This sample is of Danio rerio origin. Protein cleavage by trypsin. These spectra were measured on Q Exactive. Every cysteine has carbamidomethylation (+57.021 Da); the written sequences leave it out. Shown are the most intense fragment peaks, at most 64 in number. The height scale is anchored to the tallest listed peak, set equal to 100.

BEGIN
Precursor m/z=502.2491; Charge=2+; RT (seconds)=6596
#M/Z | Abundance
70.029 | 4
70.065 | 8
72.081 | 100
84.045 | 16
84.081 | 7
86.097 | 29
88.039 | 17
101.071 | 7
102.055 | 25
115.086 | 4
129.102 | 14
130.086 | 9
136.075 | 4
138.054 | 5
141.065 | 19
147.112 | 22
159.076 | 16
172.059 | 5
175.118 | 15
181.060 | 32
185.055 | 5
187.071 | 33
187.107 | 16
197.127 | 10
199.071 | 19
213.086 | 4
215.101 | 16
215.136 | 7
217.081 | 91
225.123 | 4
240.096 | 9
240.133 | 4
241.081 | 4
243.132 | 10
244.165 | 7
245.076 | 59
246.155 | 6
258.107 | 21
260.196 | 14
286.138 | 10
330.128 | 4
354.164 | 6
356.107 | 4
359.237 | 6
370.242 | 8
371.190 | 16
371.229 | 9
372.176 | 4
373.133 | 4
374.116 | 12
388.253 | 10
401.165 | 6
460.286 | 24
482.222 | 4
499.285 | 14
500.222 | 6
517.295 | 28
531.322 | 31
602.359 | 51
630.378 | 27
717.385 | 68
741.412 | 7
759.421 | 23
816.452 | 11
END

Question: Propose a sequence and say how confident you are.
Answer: DEEIEQIK (confidence 0.99)

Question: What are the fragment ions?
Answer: 217.08 = a2 | 245.08 = b2 | 86.10 = immonium L/I | 517.30 = y4 | 630.38 = y5 | 102.06 = immonium E | 759.42 = y6 | 147.11 = y1 | 88.04 = a1 | 371.19 = internal IEQ | 84.05 = immonium E-18 | 260.20 = y2 | 499.29 = y4-18 | 129.10 = y1-18 | 374.12 = b3 | 388.25 = y3 | 371.23 = y3-17 | 130.09 = y1-17 | 370.24 = y3-18 | 741.41 = y6-18 | 101.07 = immonium Q | 84.08 = immonium K-17 | 354.16 = internal EEI-18 | 356.11 = b3-18 | 372.18 = internal EEI
Likely co-fragmented peptide: ADVDAATLAR/2 at m/z 501.76, with 175.12 = y1 | 187.07 = b2 | 246.16 = y2 | 286.14 = b3 | 359.24 = y3 | 401.17 = b4 | 460.29 = y4 | 531.32 = y5 | 602.36 = y6 | 717.39 = y7 | 816.45 = y8